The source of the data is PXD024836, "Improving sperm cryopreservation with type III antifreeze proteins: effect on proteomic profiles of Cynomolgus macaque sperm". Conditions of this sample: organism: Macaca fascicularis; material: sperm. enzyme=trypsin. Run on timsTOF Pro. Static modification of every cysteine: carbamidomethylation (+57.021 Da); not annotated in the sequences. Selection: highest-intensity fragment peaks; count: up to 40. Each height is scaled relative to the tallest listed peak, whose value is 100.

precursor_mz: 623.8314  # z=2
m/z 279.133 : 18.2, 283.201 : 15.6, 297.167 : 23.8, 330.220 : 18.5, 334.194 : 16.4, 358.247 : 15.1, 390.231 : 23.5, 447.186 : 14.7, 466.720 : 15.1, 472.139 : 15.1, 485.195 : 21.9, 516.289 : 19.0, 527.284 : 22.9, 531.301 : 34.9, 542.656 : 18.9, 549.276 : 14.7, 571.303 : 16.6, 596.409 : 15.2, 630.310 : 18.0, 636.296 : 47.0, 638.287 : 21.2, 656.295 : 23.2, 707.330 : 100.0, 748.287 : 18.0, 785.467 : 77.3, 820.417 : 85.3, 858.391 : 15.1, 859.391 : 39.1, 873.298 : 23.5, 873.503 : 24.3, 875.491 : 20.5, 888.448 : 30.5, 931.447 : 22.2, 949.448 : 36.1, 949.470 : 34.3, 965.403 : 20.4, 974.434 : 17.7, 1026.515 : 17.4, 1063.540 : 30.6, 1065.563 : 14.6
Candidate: ALLEIASCLEK
Certainty: 0.99
Alternatives: none in contention
PTMs: only the fixed ones; Calculated mass: 1245.6639 Da; Precursor error: -12.5 ppm; Explained intensity: 30%; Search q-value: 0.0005
Fragment annotation: 466.720 = y8-NH3++, 549.276 = y4, 636.296 = y5, 707.330 = y6, 820.417 = y7, 931.447 = y8-H2O, 949.470 = y8